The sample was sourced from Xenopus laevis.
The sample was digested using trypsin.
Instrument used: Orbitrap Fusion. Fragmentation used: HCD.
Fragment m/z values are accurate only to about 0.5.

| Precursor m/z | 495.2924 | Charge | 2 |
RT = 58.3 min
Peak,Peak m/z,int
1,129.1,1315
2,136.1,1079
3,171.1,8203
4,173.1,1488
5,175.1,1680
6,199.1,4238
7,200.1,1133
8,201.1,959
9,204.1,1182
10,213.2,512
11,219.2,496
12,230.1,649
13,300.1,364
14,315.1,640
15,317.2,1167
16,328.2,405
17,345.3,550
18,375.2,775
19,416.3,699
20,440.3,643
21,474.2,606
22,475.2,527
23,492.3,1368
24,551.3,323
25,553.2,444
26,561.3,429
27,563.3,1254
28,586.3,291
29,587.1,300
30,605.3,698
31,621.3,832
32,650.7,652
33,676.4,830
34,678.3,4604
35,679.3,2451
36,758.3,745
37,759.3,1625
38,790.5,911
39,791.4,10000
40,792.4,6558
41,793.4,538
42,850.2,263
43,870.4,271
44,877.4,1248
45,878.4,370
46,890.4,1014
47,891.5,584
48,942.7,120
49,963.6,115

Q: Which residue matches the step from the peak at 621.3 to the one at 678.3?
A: gap=57.0; residue=glycine (G); residue mass=57.0

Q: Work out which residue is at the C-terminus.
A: Arginine (R)

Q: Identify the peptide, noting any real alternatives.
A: VVLGEFGLR
How sure: confident

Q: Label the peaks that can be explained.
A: 175.1 y1, 345.3 y3, 492.3 y4, 621.3 y5, 678.3 y6, 791.4 y7, 890.4 y8, 199.1 b2, 328.2 y3-NH3, 474.2 y4-H2O, 171.1 a2, 679.3 y6 iso1, 792.4 y7 iso1, 891.5 y8 iso1

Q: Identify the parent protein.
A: DNA-directed RNA polymerases I and III subunit RPAC1 (polr1c.L, Q6IP84), residues 14 to 22.

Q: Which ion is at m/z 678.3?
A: The m/z 678.3 peak is y6, meaning the last 6 residues (GEFGLR), charge 1+.

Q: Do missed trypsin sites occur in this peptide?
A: The peptide contains none.